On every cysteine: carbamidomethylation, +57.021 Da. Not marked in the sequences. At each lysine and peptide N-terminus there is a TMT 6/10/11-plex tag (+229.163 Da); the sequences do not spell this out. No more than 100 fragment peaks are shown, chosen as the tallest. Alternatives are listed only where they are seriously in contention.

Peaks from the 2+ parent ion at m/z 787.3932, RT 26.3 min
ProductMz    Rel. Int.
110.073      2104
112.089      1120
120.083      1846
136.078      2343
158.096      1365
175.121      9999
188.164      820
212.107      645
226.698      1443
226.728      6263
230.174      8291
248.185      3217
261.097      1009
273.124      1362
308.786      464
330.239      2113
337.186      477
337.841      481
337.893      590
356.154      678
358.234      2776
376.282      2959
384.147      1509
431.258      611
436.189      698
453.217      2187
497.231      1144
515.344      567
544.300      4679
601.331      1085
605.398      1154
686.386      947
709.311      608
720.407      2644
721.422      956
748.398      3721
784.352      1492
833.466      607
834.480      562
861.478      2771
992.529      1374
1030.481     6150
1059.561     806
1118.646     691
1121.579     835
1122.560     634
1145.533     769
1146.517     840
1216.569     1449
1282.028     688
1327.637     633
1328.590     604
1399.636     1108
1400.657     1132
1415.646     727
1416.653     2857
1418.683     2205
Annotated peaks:
- 175.121: y1 +R
- 453.217: y3 +YD
- 1030.481: y8
- 1145.533: y9 +D
- 1216.569: y10 +A
- 358.234: b1 +Q
- 544.300: b3 +AD
- 601.331: b4 +G
- 748.398: b5 +F
- 861.478: b6 +L
- 992.529: b7 +M
- 1121.579: b8 +E
- 1399.636: b10 +YD
- 158.096: y1-NH3
- 273.124: y2-NH3
- 436.189: y3-NH3
- 330.239: a1
- 720.407: a5
- 261.097: internal ME
- 112.089: R-NH3 immonium
- 120.083: F immonium
- 136.078: Y immonium
- 230.174: whole tag
- 721.422: a5 isotope
- 1400.657: b10 isotope
Proposed sequence: QADGFLMEYDR, confident
Modified residues: only the fixed ones
Chemical formula: C66[13C]4H105N16[15N]O22S
Bond coverage: 9 of 10

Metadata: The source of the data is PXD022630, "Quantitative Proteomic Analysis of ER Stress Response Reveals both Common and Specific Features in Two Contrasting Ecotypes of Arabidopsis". Sample from Arabidopsis thaliana. Experimental condition: material: whole seedlings. Digest: trypsin. Spectra were recorded on Q Exactive using HCD fragmentation.